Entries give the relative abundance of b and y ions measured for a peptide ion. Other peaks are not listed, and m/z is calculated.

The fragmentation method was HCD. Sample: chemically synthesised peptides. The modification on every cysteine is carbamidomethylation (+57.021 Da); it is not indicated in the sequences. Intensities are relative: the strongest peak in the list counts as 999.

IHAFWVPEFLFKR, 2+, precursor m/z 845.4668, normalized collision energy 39
175.119 280 y1
251.150 999 b2
303.214 50 y2
322.187 739 b3
426.232 20 b7²⁺
450.282 60 y3
469.256 100 b4
563.366 30 y4
611.343 30 y9²⁺
655.335 40 b5
710.435 170 y5
754.404 30 b6
839.477 10 y6
936.530 599 y7
1035.599 230 y8
1221.678 280 y9
1368.746 260 y10
1439.783 360 y11

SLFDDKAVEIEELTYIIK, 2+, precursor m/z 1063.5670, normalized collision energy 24
147.113 410 y1
201.123 200 b2
260.197 460 y2
373.281 330 y3
536.344 210 y4
578.246 410 b5
637.392 270 y5
688.833 180 b12²⁺
706.341 559 b6
750.476 180 y6
774.948 509 y13²⁺
777.378 629 b7
795.898 370 b14²⁺
832.461 779 y14²⁺
876.446 849 b8
877.430 350 b15²⁺
889.975 190 y15²⁺
963.509 579 y16²⁺
1005.489 400 b9
1008.561 350 y8
1118.573 210 b10
1121.645 539 y9
1247.615 170 b11
1250.688 999 y10
1349.756 669 y11
1376.658 160 b12
1420.793 869 y12
1489.742 310 b13
1548.888 230 y13
1866.937 330 b16

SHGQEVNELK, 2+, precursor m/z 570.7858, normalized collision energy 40
147.113 310 y1
225.098 999 b2
260.197 250 y2
270.114 20 b5²⁺
282.120 150 b3
389.239 50 y3
410.178 120 b4
441.191 10 b8²⁺
503.282 120 y4
527.270 50 y9²⁺
539.221 220 b5
602.351 60 y5
638.289 130 b6
731.393 30 y6
752.332 110 b7
881.375 70 b8
916.473 130 y8

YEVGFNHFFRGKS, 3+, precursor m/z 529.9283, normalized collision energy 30
106.050 30 y1
291.166 20 y3
293.113 410 b2
392.182 10 b3
439.735 40 y7²⁺
447.267 30 y4
496.757 80 y8²⁺
570.291 60 y9²⁺
594.336 90 y5
598.802 450 y10²⁺
648.336 999 y11²⁺
712.857 280 y12²⁺
741.404 130 y6
878.463 50 y7
992.506 20 y8
1196.596 10 y10

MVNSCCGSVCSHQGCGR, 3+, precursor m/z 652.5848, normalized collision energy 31
231.116 300 b2
449.193 90 y4
481.190 60 y8²⁺
577.251 190 y5
602.751 290 y11²⁺
682.766 539 y12²⁺
714.310 70 y6
754.281 50 b13²⁺
762.782 290 y13²⁺
801.342 150 y7
806.298 490 y14²⁺
863.319 999 y15²⁺
912.853 80 y16²⁺
961.373 250 y8
1060.441 50 y9
1204.495 140 y11

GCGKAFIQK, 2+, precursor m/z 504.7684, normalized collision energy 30
147.113 250 y1
218.059 370 b2
275.081 370 b3
275.171 90 y2
367.686 30 b7²⁺
367.732 30 y6²⁺
388.255 190 y3
396.242 70 y7²⁺
403.176 20 b4
474.213 40 b5
476.258 120 y8²⁺
535.324 370 y4
606.361 999 y5
621.281 130 b6
734.365 190 b7
734.456 410 y6
791.477 979 y7
862.424 50 b8
951.508 30 y8

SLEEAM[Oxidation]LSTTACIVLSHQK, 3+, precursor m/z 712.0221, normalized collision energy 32
147.113 609 y1
201.123 853 b2
275.171 122 y2
330.166 122 b3
412.230 317 y3
499.262 487 y4
612.346 682 y5
672.851 97 y12²⁺
711.415 999 y6
729.393 292 y13²⁺
802.910 97 y14²⁺
824.499 244 y7
838.429 292 y15²⁺
902.950 97 y16²⁺
984.530 487 y8
1055.567 390 y9
1156.614 366 y10
1257.662 366 y11
1344.694 536 y12
1457.778 122 y13

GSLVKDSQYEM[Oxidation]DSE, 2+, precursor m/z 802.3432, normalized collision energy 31
145.061 59 b2
148.060 823 y1
235.092 999 y2
258.145 979 b3
357.213 685 b4
485.308 98 b5
497.155 744 y4
554.269 98 b10²⁺
600.335 353 b6
626.197 215 y5
685.301 78 b12²⁺
687.367 333 b7
789.261 215 y6
815.426 960 b8
978.489 725 b9
1107.532 666 b10
1247.473 411 y10
1254.567 215 b11
1346.542 157 y11
1369.594 176 b12

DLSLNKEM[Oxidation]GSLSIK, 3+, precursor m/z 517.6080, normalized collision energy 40
147.113 999 y1
229.118 529 b2
260.197 353 y2
316.150 59 b3
347.229 353 y3
460.313 118 y4
504.773 235 y9²⁺
547.345 59 y5
561.795 294 y10²⁺
604.366 294 y6
661.853 176 y12²⁺
751.402 235 y7
880.444 235 y8
1008.539 59 y9
1122.582 59 y10

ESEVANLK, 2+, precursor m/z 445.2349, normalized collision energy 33
147.113 230 y1
217.082 80 b2
260.197 280 y2
272.676 10 y5²⁺
346.124 10 b3
374.240 210 y3
445.277 999 y4
544.345 380 y5
673.388 120 y6
760.420 80 y7

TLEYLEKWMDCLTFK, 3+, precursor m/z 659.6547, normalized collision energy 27
147.113 20 y1
215.139 310 b2
294.181 30 y2
344.182 80 b3
395.229 30 y3
507.245 20 b4
508.313 10 y4
614.796 50 y9²⁺
668.344 90 y5
679.318 80 y10²⁺
735.860 160 y11²⁺
783.371 90 y6
817.391 380 y12²⁺
881.913 999 y13²⁺
914.411 100 y7
938.455 60 y14²⁺
1063.546 20 b8
1100.490 120 y8
1228.585 30 y9
1357.628 10 y10

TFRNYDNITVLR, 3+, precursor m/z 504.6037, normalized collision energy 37
175.119 280 y1
249.123 50 b2
288.203 170 y2
387.271 320 y3
399.182 40 b6²⁺
405.224 50 b3
456.204 10 b7²⁺
488.319 999 y4
519.267 80 b4
601.403 110 y5
632.344 30 y10²⁺
682.331 50 b5
705.878 20 y11²⁺
715.446 90 y6
797.358 370 b6
830.473 10 y7
911.401 390 b7

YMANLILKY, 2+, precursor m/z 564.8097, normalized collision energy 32
182.081 519 y1
295.111 549 b2
310.176 729 y2
366.148 100 b3
423.260 779 y3
480.191 60 b4
536.344 190 y4
593.275 150 b5
649.428 90 y5
706.359 130 b6
763.471 220 y6
834.508 999 y7
965.549 300 y8